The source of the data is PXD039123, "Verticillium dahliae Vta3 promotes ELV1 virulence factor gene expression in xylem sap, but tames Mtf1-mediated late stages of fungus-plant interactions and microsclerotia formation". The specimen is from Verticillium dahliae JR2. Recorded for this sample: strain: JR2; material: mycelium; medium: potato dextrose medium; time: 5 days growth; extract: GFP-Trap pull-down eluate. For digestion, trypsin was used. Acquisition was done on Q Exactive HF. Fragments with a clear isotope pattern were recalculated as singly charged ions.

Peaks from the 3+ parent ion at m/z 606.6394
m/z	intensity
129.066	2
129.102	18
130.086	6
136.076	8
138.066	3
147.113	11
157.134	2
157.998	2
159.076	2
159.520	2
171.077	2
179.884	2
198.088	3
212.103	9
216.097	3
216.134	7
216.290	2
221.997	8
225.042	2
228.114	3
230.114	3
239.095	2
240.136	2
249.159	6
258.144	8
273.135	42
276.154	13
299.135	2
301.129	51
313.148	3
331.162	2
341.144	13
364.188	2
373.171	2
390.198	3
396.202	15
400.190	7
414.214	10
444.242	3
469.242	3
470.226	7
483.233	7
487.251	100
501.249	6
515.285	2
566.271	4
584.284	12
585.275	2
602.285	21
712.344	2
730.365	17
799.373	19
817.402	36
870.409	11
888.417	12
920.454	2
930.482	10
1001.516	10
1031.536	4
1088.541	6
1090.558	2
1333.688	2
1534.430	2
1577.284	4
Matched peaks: 129.102 [y1-H2O], 130.086 [y1-NH3], 147.113 [y1], 258.144 [y5^2], 400.190 [b3], 444.242 [y4], 515.285 [y5], 566.271 [b12^2], 799.373 [b8-H2O], 870.409 [b9-H2O], 888.417 [b9], 930.482 [y10], 1001.516 [y11]
What it could be:
- RDQSATSAAAATTAAAEPK, 0.90
Mods: none; Explained intensity: 20%; Bond coverage: 7 of 18; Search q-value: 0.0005; Species: Verticillium dahliae; Residues whose order the peaks leave open: R1-Q3, S4-A8, A10-T12, T13-A14, A16-P18